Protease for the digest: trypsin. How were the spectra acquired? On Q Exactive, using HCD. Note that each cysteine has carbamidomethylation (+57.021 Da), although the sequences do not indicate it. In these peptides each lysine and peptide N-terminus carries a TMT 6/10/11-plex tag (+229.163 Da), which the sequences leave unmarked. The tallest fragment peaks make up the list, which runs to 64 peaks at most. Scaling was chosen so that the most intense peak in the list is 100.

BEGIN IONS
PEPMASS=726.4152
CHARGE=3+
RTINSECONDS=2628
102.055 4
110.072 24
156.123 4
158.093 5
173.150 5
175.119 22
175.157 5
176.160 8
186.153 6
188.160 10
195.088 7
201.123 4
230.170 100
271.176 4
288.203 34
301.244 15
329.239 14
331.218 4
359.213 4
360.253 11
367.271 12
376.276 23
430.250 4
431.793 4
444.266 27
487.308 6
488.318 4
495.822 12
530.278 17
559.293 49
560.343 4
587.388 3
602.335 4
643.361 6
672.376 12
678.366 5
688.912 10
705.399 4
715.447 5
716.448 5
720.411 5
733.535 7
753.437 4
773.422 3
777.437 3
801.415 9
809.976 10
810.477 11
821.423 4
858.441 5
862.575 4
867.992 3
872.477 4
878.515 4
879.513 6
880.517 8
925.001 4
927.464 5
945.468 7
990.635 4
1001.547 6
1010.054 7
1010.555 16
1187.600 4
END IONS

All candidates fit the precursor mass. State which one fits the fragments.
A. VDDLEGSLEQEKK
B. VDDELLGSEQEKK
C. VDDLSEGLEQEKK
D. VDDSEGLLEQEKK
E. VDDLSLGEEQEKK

Option A: VDDLEGSLEQEKK.

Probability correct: 99%
Fragment ions:
102.055	imm. E
230.170	intact tag
301.244	a(1)
329.239	b(1)
367.271	y(2) 2+
376.276	y(1)
431.793	y(3) 2+
444.266	b(2)
487.308	y(4)-NH3 2+
495.822	y(4) 2+
559.293	b(3)
560.343	y(5) 2+
672.376	b(4)
688.912	y(8) 2+
720.411	parent-H2O 3+
733.535	y(2)
753.437	y(9) 2+
773.422	a(5)
801.415	b(5)
809.976	y(10) 2+
810.477	y(10) 2+ isotope
858.441	b(6)
862.575	y(3)
925.001	y(12) 2+
927.464	b(7)-H2O
945.468	b(7)
990.635	y(4)
1187.600	b(9)